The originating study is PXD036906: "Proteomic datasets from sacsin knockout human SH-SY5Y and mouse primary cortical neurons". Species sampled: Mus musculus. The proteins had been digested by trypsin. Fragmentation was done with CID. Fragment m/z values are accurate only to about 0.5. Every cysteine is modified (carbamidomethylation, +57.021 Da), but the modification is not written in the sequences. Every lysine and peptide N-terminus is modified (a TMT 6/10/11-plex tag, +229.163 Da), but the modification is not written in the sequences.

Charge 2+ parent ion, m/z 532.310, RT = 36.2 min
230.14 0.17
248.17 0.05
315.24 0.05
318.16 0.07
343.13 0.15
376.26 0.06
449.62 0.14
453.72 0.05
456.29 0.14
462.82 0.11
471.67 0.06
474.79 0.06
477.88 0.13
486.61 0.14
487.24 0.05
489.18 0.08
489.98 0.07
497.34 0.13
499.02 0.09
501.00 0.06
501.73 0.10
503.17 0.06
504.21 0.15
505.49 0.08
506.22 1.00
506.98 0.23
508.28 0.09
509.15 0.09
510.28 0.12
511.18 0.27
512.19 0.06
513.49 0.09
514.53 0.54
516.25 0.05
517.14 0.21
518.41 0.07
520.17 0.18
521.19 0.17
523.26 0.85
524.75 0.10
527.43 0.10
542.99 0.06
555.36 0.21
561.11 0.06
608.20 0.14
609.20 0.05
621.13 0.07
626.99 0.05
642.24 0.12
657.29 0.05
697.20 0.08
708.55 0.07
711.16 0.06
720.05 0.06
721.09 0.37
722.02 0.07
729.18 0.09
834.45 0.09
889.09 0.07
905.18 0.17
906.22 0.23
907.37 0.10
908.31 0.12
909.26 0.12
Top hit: LLVSSCR
Estimated confidence: 0.98
Next best: none in contention
Mods: only the fixed ones
Formula: C42[13C]4H83N12[15N]O13S
Calculated monoisotopic mass: 1062.6059 Da
Explained intensity: 25%
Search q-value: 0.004
Source protein: Beta-1,3-glucosyltransferase (B3glct, Q8BHT6)
Species: Mus musculus
Neutral mass: 1062.605 Da
Stretches of unproven order: S5-R7
Ions assigned:
315.24: a1
343.13: b1
456.29: b2
509.15: y4
523.26: p-18(2+)
555.36: b3
608.20: y5
609.20: y5 M+1
642.24: b4
721.09: y6
722.02: y6 M+1